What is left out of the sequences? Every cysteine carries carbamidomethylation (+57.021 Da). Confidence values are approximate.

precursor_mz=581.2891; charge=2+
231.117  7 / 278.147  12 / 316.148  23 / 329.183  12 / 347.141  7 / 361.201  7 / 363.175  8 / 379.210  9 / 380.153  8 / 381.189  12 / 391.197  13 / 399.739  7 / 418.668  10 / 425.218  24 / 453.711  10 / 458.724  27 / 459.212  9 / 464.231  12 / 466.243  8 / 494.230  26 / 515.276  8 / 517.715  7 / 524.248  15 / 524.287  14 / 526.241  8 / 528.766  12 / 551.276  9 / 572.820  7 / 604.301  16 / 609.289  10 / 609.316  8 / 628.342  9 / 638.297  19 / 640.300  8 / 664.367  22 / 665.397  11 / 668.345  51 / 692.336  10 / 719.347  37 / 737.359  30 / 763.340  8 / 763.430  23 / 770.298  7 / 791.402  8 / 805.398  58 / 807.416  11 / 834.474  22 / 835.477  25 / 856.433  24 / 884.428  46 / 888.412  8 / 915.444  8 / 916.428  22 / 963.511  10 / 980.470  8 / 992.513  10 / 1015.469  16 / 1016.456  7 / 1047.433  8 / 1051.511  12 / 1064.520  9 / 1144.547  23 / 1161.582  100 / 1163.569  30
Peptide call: DLQHGSVFMK
Conf.: very high, 99%
Not ruled out: none found
Monoisotopic mass: 1160.5648 Da | Error: -1.0 ppm | Share of listed intensity explained: 43% | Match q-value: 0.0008 | Source protein: L-lactate dehydrogenase (Ldhal6b, Q8BVP2) | Location: 114-123 | Species: Mus musculus | Termini: one end was not made by the enzyme | Stretches of unproven order: D1-Q3, G5-S6
Peak annotations: 425.22 -> y3 +FMK | 524.29 -> y4 +V | 668.35 -> y6 +GS | 805.40 -> y7 +H | 494.23 -> b4 | 638.30 -> b6 +GS | 737.36 -> b7 +V | 884.43 -> b8 +F | 1015.47 -> b9 +M | 915.44 -> y8-H2O | 916.43 -> y8-NH3 | 458.72 -> y8-NH3 2+ | 719.35 -> b7-H2O | 329.18 -> a3 | 466.24 -> a4 | 856.43 -> a8 | 379.21 -> int. LQH | 381.19 -> int. HGSV | 391.20 -> int. GSVF

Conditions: Sample: Mus musculus. Sample conditions: material: sperm from caudal epididymis; time: 8 weeks old; multiplexed genotypes: Tmem232 knockout and wild type. Peptides were produced with trypsin as the protease. Which instrument? timsTOF Pro. These are deconvoluted peaks, so an ion of higher charge, the precursor included, can appear at its 1+ m/z.